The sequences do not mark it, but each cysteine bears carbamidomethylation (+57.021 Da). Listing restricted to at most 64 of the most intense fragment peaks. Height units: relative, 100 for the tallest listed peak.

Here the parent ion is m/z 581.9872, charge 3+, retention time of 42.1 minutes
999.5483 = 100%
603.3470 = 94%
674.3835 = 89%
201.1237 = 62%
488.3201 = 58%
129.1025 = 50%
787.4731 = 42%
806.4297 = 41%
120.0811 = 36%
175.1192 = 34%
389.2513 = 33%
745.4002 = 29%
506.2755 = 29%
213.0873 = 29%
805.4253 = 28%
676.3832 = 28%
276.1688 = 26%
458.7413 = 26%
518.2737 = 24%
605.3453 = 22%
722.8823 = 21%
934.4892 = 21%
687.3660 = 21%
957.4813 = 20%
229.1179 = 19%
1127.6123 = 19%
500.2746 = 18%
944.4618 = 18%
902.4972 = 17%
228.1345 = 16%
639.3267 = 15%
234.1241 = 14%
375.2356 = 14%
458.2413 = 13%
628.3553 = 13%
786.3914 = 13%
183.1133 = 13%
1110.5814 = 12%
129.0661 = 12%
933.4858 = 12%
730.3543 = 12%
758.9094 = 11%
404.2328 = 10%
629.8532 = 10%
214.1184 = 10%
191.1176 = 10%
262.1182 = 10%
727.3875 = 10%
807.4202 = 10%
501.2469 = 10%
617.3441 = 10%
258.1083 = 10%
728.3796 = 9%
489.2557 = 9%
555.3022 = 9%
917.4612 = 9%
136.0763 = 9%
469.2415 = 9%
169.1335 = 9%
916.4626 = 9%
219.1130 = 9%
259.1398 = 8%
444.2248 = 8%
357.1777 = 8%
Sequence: AGVNFKQPDLADVLTR (secure, 99%)
Modifications: none; Calculated mass: 1742.9315 Da; Precursor mass error: +4.7 ppm; Explained intensity: 66%; Backbone bonds with an ion: 13 of 15; Neutral mass: 1742.940 Da; Order taken from the database: A1-G2, N4-F5
Matched peaks: 999.5483 -> y9, 603.3470 -> y5, 674.3835 -> y6, 201.1237 -> internal-DL-CO, 488.3201 -> y4, 787.4731 -> y7, 120.0811 -> immonium F, 175.1192 -> y1, 389.2513 -> y3, 745.4002 -> b7, 506.2755 -> y13+++, 213.0873 -> internal-PD, 276.1688 -> y2, 518.2737 -> internal-NFKQ, 957.4813 -> b9, 229.1179 -> internal-DL, 1127.6123 -> y10, 500.2746 -> y9++, 902.4972 -> y8, 228.1345 -> b3, 234.1241 -> internal-NF-CO, 628.3553 -> y11++, 1110.5814 -> y10-NH3, 129.0661 -> b2, 758.9094 -> y13++, 404.2328 -> internal-FKQ, 214.1184 -> internal-VN, 262.1182 -> internal-NF, 727.3875 -> b7-H2O, 617.3441 -> b6, 728.3796 -> b7-NH3, 555.3022 -> y10-H2O++, 469.2415 -> internal-KQPD, 259.1398 -> y2-NH3

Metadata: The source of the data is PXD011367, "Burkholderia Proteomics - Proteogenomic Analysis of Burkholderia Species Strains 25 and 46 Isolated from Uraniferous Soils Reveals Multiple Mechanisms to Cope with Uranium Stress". organism=Burkholderia sp. H5.7(2011). Conditions of this sample: strain: SRS-46; genome: SAMN08567954; material: cells; treatment: untreated (no uranium); dose: 0 µM uranium; time: 1 day; medium: 4 M medium with 0.04% yeast extract. For digestion, trypsin was used. What were the spectra measured on? Q Exactive.